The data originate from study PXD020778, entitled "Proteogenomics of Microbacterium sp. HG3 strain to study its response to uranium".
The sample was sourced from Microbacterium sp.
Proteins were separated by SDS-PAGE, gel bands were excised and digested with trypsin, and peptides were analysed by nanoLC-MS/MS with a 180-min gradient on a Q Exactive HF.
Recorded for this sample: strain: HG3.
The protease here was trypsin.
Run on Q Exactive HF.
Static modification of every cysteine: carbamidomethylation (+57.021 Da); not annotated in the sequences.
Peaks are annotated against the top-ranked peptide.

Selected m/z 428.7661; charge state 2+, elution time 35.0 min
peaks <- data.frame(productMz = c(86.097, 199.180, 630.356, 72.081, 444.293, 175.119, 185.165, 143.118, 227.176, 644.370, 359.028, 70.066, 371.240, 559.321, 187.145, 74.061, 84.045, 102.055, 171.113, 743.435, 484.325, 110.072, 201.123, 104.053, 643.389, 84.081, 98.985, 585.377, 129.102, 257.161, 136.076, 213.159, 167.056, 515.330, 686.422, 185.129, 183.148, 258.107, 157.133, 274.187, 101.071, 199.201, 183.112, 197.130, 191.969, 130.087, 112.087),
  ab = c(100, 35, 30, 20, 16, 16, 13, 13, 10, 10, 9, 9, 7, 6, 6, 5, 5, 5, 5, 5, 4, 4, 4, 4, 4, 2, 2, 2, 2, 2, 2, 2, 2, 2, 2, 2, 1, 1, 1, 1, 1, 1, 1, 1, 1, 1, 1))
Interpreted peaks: 175.119 -> y1 +R; 274.187 -> y2 +V; 444.293 -> y4 +AV; 559.321 -> y5 +D; 630.356 -> y6 +A; 743.435 -> y7 +L; 227.176 -> b2 +LL; 257.161 -> y2-NH3; 199.180 -> a2; 143.118 -> internal-AV-CO; 157.133 -> internal-LA-CO; 171.113 -> internal-AV; 185.129 -> internal-LA; 258.107 -> internal-ADA; 72.081 -> imm V; 86.097 -> imm L/I; 112.087 -> imm R-NH3
Interpretation: LLADAVVR
Est. probability: 99%
Elemental formula: C38H69N11O11; Calculated monoisotopic mass: 855.5178 Da; Error: -0.2 ppm; Matched intensity: 70%; Cleavages seen: 6 of 7